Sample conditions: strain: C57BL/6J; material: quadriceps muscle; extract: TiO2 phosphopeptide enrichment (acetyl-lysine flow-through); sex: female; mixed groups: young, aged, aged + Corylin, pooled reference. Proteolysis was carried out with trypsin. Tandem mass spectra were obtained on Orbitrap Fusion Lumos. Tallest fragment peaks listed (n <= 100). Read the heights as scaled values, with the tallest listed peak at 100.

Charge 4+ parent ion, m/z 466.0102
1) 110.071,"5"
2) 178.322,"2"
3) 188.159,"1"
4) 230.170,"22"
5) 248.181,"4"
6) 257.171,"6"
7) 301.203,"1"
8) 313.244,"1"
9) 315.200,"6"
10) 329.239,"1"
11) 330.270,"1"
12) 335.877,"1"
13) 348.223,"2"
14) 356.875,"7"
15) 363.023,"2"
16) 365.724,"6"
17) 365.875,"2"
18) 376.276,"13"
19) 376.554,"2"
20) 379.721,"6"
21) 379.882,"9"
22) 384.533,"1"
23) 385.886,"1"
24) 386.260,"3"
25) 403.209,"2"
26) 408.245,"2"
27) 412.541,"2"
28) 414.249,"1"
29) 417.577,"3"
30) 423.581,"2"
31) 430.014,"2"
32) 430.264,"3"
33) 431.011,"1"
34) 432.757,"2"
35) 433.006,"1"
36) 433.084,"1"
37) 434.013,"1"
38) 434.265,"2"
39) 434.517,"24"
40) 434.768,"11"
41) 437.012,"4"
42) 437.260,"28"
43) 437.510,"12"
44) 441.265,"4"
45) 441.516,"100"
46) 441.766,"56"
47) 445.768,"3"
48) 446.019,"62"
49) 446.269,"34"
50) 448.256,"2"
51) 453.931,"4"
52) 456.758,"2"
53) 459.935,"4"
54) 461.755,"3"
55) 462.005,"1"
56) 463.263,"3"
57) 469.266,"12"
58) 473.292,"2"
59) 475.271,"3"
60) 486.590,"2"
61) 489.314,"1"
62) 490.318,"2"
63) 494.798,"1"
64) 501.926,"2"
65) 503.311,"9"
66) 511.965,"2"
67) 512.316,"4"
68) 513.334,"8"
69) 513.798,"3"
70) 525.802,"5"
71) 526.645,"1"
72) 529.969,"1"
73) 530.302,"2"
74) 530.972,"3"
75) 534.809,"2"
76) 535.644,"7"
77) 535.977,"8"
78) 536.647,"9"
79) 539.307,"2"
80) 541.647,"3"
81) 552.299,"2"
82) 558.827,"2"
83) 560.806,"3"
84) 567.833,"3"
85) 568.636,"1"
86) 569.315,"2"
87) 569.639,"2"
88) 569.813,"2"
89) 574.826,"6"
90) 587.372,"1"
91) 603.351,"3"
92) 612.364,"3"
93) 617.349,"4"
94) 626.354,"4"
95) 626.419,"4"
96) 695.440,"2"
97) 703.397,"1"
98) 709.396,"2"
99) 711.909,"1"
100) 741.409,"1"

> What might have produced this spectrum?
1. [+229.1629]-VGSREPGRS[+79.9663]LHK[+229.1629] - 0.99

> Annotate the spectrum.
{"441.516": "prec-H3PO4⁴⁺", "441.766": "prec-H3PO4⁴⁺ isotope", "230.170": "whole tag", "376.276": "y1", "503.311": "y7-H3PO4²⁺", "513.334": "y2", "356.875": "b8³⁺", "315.200": "b4²⁺", "379.721": "b5²⁺", "257.171": "y2²⁺", "110.071": "imm H", "525.802": "b8-H2O²⁺", "626.419": "y3", "612.364": "b4-NH3", "567.833": "y8-H3PO4²⁺", "461.755": "prec-NH3⁴⁺", "386.260": "b2", "412.541": "b9³⁺", "552.299": "y7²⁺", "695.440": "y4-H3PO4", "473.292": "b3", "456.758": "b7²⁺", "569.813": "b9-H3PO4²⁺ isotope", "348.223": "y4-H3PO4²⁺", "534.809": "b8²⁺", "569.315": "b9-H3PO4²⁺", "462.005": "prec-NH3⁴⁺ isotope", "329.239": "b1", "741.409": "b5-NH3"}

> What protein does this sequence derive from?
Striated muscle-specific serine/threonine-protein kinase (Speg, Q62407), residues 2028 to 2039.

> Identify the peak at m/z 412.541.
m/z 412.541, ion b9³⁺, the first 9 residues (VGSREPGRS), charge 3+.